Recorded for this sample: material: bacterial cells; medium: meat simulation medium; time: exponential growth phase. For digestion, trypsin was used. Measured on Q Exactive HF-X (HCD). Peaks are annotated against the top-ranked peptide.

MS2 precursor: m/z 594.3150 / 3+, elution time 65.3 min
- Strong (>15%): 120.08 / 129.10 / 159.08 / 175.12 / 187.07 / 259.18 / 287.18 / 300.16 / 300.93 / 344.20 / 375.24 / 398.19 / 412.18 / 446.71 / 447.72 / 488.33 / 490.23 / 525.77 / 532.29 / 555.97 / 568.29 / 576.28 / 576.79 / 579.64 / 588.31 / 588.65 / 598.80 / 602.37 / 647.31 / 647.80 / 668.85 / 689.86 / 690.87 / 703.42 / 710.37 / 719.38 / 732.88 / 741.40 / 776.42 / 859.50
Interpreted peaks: {"y1+": 175.12, "y3+": 375.24, "y4+": 488.33, "y5+": 602.37, "y6+": 703.42, "y8+": 859.50, "y11++": 598.80, "y13++": 690.87, "y14++": 741.40, "y15+++": 532.29, "y16+++": 555.97, "b2+": 187.07, "b3+": 300.16, "y14-NH3++": 732.88, "a2+": 159.08, "p-H2O+++": 588.31, "p-NH3+++": 588.65}
Best hit: DALTALAEVGVTNLSLR and a calcium ion in place of two protons (+37.947 Da), position not fixed by the fragments
Confidence: strong, 90%
Not ruled out: -
Organism: Leuconostoc gelidum